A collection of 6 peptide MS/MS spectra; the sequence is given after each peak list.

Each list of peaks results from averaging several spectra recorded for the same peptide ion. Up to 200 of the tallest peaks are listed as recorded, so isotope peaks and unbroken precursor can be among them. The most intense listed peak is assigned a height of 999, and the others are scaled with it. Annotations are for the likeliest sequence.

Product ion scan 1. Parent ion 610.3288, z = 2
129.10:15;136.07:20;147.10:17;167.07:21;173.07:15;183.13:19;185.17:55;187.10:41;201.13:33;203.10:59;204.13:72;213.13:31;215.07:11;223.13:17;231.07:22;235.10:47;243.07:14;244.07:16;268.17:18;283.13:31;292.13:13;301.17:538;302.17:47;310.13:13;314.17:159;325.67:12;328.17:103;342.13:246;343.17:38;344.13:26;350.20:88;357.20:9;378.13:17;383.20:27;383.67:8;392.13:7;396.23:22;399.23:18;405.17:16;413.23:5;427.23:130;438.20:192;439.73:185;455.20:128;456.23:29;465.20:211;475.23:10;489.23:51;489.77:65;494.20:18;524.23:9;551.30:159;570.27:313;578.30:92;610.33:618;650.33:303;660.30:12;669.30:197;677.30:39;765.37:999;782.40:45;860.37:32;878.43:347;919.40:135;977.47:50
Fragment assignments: 147.10: y(1) +K, 204.13: y(2) +G, 301.17: y(3) +P, 551.30: y(5) +LH, 650.33: y(6) +V, 765.37: y(7) +D, 383.20: y(7)++, 878.43: y(8) +I, 439.73: y(8)++, 977.47: y(9) +V, 489.23: y(9)++, 342.13: b(3) +Q[-17.0265]MV, 455.20: b(4) +I, 570.27: b(5) +D, 669.30: b(6) +V, 782.40: b(7) +L, 919.40: b(8) +H, 187.10: y(2)-NH3, 283.13: y(3)-H2O, 314.17: a(3), 427.23: a(4), 438.20: y(4) or b(4)-NH3, 456.23: b(4) M+1
Possible identities:
- Q[-17.0265]MVIDVLHPGK (0.99)

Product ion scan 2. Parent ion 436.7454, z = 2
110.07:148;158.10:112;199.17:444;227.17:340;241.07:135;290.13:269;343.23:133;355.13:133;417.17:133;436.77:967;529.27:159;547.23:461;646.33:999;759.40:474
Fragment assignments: 290.13: y(2) +DR, 547.23: y(4) +QE, 646.33: y(5) +V, 759.40: y(6) +L, 227.17: b(2) +IL, 158.10: y(1)-NH3, 529.27: y(4)-H2O, 199.17: a(2)
Possible identities:
- ILVQEDR (0.99)

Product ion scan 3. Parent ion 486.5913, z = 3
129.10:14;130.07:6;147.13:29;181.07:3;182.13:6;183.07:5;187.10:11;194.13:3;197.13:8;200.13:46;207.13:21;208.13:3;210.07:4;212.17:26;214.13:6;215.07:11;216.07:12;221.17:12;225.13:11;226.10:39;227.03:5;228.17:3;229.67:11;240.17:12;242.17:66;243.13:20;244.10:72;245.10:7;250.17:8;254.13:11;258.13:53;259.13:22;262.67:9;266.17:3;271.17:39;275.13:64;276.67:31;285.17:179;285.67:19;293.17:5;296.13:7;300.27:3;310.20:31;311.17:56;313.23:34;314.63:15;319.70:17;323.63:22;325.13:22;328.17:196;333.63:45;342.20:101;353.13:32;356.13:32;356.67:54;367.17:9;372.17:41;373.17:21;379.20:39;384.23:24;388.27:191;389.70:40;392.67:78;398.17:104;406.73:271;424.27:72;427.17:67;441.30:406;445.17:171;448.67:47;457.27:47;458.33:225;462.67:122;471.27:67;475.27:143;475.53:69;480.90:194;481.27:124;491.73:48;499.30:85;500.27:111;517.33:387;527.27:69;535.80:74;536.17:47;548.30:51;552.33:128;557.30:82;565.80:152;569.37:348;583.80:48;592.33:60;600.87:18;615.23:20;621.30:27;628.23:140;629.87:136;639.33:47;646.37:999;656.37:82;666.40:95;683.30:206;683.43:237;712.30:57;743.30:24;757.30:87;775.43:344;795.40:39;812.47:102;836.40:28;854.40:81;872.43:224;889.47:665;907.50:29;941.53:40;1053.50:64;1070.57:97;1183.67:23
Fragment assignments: 147.13: y(1) +K, 275.13: y(2) +Q, 388.27: y(3) +L, 517.33: y(4) +E, 646.37: y(5) +E, 775.43: y(6) +E, 889.47: y(7) +N, 445.17: y(7)++, 565.80: y(9)++ +LQ, 629.87: y(10)++ +Q, 200.13: b(2) +KA, 328.17: b(3) +Q, 441.30: b(4) +L, 569.37: b(5) +Q, 285.17: b(5)++, 683.43: b(6) +N, 342.20: b(6)++, 812.47: b(7) +E, 406.73: b(7)++, 941.53: b(8) +E, 471.27: b(8)++, 1070.57: b(9) +E, 535.80: b(9)++, 1183.67: b(10) +L, 592.33: b(10)++, 258.13: y(2)-NH3, 499.30: y(4)-H2O, 872.43: y(7)-NH3, 310.20: b(3)-H2O, 311.17: b(3)-NH3, 424.27: b(4)-NH3, 552.33: b(5)-NH3, 666.40: b(6)-NH3, 795.40: b(7)-NH3, 1053.50: b(9)-NH3, 500.27: y(4)-NH3 or y(8)-H2O++, 656.37: b(11)++ or y(11)-H2O++, 480.90: parent-H2O+++
Possible identities:
- KAQLQNEEELQK (0.99)

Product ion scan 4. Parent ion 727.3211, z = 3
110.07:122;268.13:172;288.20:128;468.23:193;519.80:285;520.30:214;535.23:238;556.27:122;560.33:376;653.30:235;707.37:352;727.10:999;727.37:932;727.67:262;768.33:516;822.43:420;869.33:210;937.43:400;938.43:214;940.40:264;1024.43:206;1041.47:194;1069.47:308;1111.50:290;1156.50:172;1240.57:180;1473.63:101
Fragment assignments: 288.20: y(2) +LR, 560.33: y(5) +GSQ, 707.37: y(6) +F, 822.43: y(7) +D, 937.43: y(8) +D, 1024.43: y(9) +S, 1111.50: y(10) +S, 556.27: y(10)++, 1240.57: y(11) +E, 268.13: b(2) +Q[-17.0265]R, 653.30: b(5) +EQQ, 768.33: b(6) +D, 869.33: b(7) +T, 940.40: b(8) +A, 1069.47: b(9) +E, 535.23: b(9)++, 1156.50: b(10) +S, 1473.63: b(13) +SDD, 938.43: y(8) M+1
Possible identities:
- Q[-17.0265]REQQDTAESSDDFGSQLR (0.99)

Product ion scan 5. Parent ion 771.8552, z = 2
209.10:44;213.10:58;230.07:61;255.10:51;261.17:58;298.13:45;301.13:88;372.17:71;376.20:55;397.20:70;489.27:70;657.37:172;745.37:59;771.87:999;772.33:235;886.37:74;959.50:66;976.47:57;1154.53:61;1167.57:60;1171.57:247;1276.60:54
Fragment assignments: 261.17: y(2) +NK, 376.20: y(3) +D, 489.27: y(4) +L, 657.37: y(6) +PA, 959.50: y(9) +SSQ, 1171.57: y(11) +PD, 301.13: b(4), 372.17: b(5) +A, 886.37: b(10), 1167.57: b(13) +PAL, 1154.53: y(11)-NH3
Possible identities:
- AGGDAPDSSQPALDNK (0.90)

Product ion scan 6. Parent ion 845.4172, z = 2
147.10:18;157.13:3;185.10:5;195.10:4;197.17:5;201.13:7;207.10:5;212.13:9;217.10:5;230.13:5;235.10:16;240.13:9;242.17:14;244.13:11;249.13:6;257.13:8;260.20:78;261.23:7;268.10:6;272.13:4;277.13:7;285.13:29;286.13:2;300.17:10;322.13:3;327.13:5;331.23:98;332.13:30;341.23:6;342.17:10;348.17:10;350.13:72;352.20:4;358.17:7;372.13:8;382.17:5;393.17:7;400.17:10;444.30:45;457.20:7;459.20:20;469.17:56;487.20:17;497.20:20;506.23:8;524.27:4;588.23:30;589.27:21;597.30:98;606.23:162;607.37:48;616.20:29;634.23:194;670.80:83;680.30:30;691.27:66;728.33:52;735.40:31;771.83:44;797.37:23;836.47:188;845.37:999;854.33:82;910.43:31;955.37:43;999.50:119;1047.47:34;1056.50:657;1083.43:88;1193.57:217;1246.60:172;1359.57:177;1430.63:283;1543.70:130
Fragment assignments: 147.10: y(1) +K, 260.20: y(2) +L, 331.23: y(3) +A, 444.30: y(4) +L, 607.37: y(5) +Y, 735.40: y(6) +Q, 836.47: y(7) +T, 999.50: y(8) +Y, 1056.50: y(9) +G, 1193.57: y(10) +H, 597.30: y(10)++, 670.80: y(11)++ +F, 728.33: y(12)++ +D, 771.83: y(13)++ +S, 235.10: b(2) +FS, 350.13: b(3) +D, 497.20: b(4) +F, 634.23: b(5) +H, 691.27: b(6) +G, 854.33: b(7) +Y, 955.37: b(8) +T, 1083.43: b(9) +Q, 1246.60: b(10) +Y, 1359.57: b(11) +L, 680.30: b(11)++, 1430.63: b(12) +A, 1543.70: b(13) +L, 242.17: y(2)-H2O, 588.23: y(10)-H2O++, 616.20: b(5)-H2O, 469.17: a(4), 606.23: a(5)
Possible identities:
- FSDFHGYTQYLALK (0.99)

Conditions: Species: Rattus norvegicus. Peptides were fragmented with CID. Low-resolution MS/MS; allow 0.5 m/z on fragment masses.